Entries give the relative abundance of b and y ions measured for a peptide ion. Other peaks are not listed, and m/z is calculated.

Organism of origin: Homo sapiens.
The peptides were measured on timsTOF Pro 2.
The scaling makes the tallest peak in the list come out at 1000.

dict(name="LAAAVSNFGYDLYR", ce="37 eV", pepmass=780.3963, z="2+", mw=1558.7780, ms2=[(256.1656, 400, "b3"), (327.2027, 629, "b4"), (338.1823, 393, "y2"), (426.2711, 370, "b5"), (451.2664, 126, "y3"), (513.3031, 548, "b6"), (566.2933, 341, "y4"), (729.3566, 407, "y5"), (774.4145, 474, "b8"), (786.3781, 1000, "y6"), (933.4465, 467, "y7"), (1047.4894, 148, "y8"), (1134.5215, 526, "y9"), (1233.5898, 585, "y10"), (1304.6270, 311, "y11")])

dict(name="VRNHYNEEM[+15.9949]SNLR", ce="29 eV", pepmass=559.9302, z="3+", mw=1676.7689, ms2=[(256.1768, 372, "b2"), (288.2030, 372, "y2"), (335.6746, 395, "b5(2+)"), (370.2197, 256, "b3"), (392.6961, 58, "b6(2+)"), (402.2459, 343, "y3"), (457.2174, 558, "b7(2+)"), (489.2780, 610, "y4"), (504.7244, 360, "y8(2+)"), (507.2786, 1000, "b4"), (521.7387, 378, "b8(2+)"), (586.2560, 558, "y9(2+)"), (595.2564, 430, "b9(2+)"), (636.3134, 453, "y5"), (670.3420, 349, "b5"), (695.7939, 320, "b11(2+)"), (765.3560, 582, "y6"), (784.3849, 250, "b6"), (894.3986, 651, "y7"), (913.4275, 52, "b7"), (1008.4415, 174, "y8"), (1042.4701, 233, "b8")])

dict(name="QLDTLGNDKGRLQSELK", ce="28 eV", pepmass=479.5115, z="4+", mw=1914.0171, ms2=[(260.1969, 545, "y2"), (357.1768, 381, "b3"), (359.2107, 481, "y6(2+)"), (458.2245, 545, "b4"), (465.7720, 444, "y8(2+)"), (476.2715, 397, "y4"), (521.7618, 291, "b10(2+)"), (529.8195, 529, "y9(2+)"), (587.3329, 317, "y10(2+)"), (599.8124, 450, "b11(2+)"), (604.3301, 593, "y5"), (628.3301, 365, "b6"), (644.3544, 333, "y11(2+)"), (656.3544, 349, "b12(2+)"), (672.8651, 1000, "y12(2+)"), (717.4141, 444, "y6"), (720.3837, 238, "b13(2+)"), (729.4072, 450, "y13(2+)"), (779.9310, 492, "y14(2+)"), (873.5153, 254, "y7"), (930.5367, 328, "y8"), (1058.6317, 233, "y9"), (1173.6586, 386, "y10"), (1198.6174, 122, "b11"), (1344.7230, 164, "y12")])

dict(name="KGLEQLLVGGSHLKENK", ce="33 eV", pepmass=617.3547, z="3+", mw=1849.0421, ms2=[(261.1557, 218, "y2"), (278.6581, 256, "b5(2+)"), (384.7218, 286, "y6(2+)"), (390.1983, 372, "y3"), (428.2504, 207, "b4"), (456.7485, 421, "y8(2+)"), (469.7871, 380, "b9(2+)"), (485.2592, 478, "y9(2+)"), (518.2933, 850, "y4"), (534.7935, 440, "y10(2+)"), (541.8138, 365, "b11(2+)"), (556.3090, 628, "b5"), (591.3355, 199, "y11(2+)"), (610.3433, 259, "b12(2+)"), (631.3774, 474, "y5"), (647.8775, 384, "y12(2+)"), (666.8853, 432, "b13(2+)"), (669.3930, 1000, "b6"), (711.9068, 346, "y13(2+)"), (730.9328, 241, "b14(2+)"), (768.4363, 451, "y6"), (776.4281, 195, "y14(2+)"), (782.4771, 380, "b7"), (795.4541, 726, "b15(2+)"), (832.9702, 147, "y15(2+)"), (852.4756, 384, "b16(2+)"), (855.4683, 481, "y7"), (861.4809, 252, "y16(2+)"), (881.5455, 147, "b8"), (912.4897, 323, "y8"), (938.5670, 41, "b9"), (969.5112, 312, "y9"), (995.5884, 259, "b10"), (1068.5796, 432, "y10"), (1082.6205, 218, "b11"), (1181.6637, 169, "y11"), (1219.6793, 195, "b12"), (1332.7634, 56, "b13")])

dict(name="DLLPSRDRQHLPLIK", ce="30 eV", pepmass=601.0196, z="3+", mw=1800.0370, ms2=[(342.2024, 759, "b3"), (470.3337, 305, "y4"), (502.8218, 553, "y8(2+)"), (609.8206, 1000, "b10(2+)"), (666.3625, 752, "b11(2+)"), (682.3882, 333, "b6"), (730.4282, 440, "y12(2+)"), (771.4310, 617, "b13(2+)"), (786.9703, 312, "y13(2+)"), (797.4152, 163, "b7"), (827.9730, 418, "b14(2+)")])